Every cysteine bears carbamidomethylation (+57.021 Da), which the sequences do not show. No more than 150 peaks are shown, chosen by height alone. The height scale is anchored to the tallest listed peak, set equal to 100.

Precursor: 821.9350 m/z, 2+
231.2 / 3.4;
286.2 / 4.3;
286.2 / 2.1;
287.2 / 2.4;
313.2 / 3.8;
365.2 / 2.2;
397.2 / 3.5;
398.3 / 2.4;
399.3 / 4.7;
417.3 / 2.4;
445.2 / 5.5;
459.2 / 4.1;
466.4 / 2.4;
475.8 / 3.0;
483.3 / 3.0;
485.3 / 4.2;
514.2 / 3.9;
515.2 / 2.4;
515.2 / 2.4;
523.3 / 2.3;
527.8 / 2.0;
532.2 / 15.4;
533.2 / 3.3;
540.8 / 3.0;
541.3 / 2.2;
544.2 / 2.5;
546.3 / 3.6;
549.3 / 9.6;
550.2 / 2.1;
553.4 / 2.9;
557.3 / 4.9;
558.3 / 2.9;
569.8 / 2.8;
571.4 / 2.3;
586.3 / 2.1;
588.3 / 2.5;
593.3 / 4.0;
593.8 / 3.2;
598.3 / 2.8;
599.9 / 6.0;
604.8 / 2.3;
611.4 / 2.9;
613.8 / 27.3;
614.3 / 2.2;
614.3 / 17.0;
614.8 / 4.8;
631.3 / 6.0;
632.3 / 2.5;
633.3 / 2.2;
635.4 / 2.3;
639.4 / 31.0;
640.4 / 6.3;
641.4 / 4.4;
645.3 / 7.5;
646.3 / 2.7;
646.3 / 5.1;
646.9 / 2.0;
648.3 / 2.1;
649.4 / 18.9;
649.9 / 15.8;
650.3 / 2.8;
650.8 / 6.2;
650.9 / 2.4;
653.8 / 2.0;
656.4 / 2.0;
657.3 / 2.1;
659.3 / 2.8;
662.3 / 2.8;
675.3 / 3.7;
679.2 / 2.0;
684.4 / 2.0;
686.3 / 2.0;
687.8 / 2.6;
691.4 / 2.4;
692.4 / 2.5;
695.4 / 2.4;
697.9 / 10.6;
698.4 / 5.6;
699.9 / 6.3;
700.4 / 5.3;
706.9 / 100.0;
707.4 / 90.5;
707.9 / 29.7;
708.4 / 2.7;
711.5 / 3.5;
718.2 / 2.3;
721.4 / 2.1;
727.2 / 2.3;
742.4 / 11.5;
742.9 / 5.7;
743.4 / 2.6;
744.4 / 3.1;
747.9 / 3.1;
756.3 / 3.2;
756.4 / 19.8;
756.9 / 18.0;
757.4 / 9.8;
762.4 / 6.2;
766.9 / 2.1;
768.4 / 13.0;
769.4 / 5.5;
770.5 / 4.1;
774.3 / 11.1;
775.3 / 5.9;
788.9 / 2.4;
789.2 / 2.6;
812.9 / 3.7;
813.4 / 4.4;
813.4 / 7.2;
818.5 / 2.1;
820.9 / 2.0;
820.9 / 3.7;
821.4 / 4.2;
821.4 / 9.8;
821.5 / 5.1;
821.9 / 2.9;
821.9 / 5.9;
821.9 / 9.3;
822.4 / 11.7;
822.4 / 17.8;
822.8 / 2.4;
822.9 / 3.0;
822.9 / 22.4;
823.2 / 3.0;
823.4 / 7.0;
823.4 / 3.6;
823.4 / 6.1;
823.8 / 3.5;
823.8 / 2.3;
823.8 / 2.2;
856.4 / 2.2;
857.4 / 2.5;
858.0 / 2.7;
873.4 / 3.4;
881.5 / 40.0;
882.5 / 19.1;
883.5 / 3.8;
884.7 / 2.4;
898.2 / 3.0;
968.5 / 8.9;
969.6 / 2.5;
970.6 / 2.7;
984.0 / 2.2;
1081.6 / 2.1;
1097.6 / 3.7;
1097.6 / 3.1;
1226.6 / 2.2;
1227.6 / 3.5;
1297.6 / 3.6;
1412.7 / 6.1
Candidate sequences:
  LAQRAVELSEEADVL (99%)
PTMs: none
Calculated mass: 1641.8574 Da
Bond coverage: 9 of 14
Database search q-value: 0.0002
Marked peaks:
* 706.9 = b13²⁺
* 881.5 = b8
* 639.4 = b6
* 613.8 = b11²⁺
* 756.4 = b14²⁺ or y14-H2O²⁺
* 882.5 = b8 13C
* 649.4 = b12²⁺
* 768.4 = b7
* 549.3 = b10²⁺
* 968.5 = b9
* 640.4 = b6 13C
* 762.4 = y7
* 1412.7 = b13
* 769.4 = b7 13C
* 313.2 = b3
* 1097.6 = b10
* 675.3 = y6
* 1297.6 = b12
* 546.3 = y5
* 231.2 = y2
* 744.4 = y7-H2O
* 611.4 = a6
* 969.6 = b9 13C
* 857.4 = y8-H2O
* 417.3 = y4
* 523.3 = b5-NH3
* 1226.6 = b11

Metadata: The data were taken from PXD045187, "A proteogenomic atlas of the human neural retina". The specimen is from Homo sapiens. Sample conditions: material: neural retina; clinical group: healthy (no visual impairment). The protease here was chymotrypsin. The data come from timsTOF Pro 2. Fragment masses are of low resolution, good to about 0.5 m/z.